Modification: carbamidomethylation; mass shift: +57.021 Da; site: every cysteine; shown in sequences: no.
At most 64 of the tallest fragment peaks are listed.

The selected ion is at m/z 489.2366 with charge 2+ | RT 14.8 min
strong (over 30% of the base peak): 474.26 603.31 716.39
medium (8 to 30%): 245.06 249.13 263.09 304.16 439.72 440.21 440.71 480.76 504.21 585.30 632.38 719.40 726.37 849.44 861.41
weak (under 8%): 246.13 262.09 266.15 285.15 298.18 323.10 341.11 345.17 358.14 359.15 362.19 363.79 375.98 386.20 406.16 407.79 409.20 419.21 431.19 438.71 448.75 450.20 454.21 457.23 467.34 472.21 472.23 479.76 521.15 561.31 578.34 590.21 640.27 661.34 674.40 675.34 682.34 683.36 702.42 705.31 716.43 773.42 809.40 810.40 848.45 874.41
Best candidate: NM(+15.99)LEAVER 0.99
Mods: oxidation on M2 | Formula: C39H68N12O15S | Error: -6.3 ppm | Intensity explained: 44% | Bond coverage: 4 of 7 | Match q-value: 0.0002 | Protein match: Oxysterol-binding protein (OSBPL1A, A0A3Q1MG93) | Taxon: Bos taurus | Residues the ladder does not order: N1-M2, A5-V6, E7-R8
Annotated peaks: b2-NH3 = 245.06, y2 = 304.16, b3-NH3 = 358.14, y3-NH3 = 386.20, b4-CH4SO = 440.21, y4 = 474.26, b4 = 504.21, y5-H2O = 585.30, y5 = 603.31, y6 = 716.39
Likely interfering peptide: KESPLQFK [z=2] - b3 = 345.17, b6 = 683.36, y6 = 719.40, y7 = 848.45

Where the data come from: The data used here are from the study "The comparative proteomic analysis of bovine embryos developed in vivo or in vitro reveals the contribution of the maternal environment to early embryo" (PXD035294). Taxonomy: Bos taurus. Conditions of this sample: material: pool of 4 embryos; time: 8-12 cell stage. Protein digestion was performed with trypsin. Spectra from timsTOF.